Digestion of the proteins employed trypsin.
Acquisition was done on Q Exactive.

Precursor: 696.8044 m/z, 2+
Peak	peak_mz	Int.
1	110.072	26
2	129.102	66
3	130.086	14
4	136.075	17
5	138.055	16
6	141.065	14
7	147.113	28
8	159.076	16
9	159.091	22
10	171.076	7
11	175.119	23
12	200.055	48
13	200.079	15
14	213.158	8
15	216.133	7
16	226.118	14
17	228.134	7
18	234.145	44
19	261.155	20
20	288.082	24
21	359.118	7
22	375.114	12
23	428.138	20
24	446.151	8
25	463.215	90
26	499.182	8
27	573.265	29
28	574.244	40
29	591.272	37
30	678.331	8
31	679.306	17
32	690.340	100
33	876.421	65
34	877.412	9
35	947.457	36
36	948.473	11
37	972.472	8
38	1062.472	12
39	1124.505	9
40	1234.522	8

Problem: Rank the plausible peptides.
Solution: ASN[Deamidated]GDAWVQGGDSK
ID confidence: 98%

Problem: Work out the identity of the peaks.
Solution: 129.102 is y(1)-H2O, 130.086 is y(1)-NH3, 141.065 is b(2)-H2O, 147.113 is y(1), 159.076 is b(2), 159.091 is imm W, 216.133 is y(2)-H2O, 228.134 is VQ internal, 234.145 is y(2), 288.082 is N[Deamidated]GD internal, 359.118 is N[Deamidated]GDA internal, 375.114 is SN[Deamidated]GD internal, 428.138 is b(5)-H2O, 446.151 is b(5), 463.215 is y(5), 499.182 is b(6)-H2O, 573.265 is y(6)-H2O, 574.244 is y(6)-NH3, 591.272 is y(6), 690.340 is y(7), 876.421 is y(8), 947.457 is y(9), 1234.522 is y(12)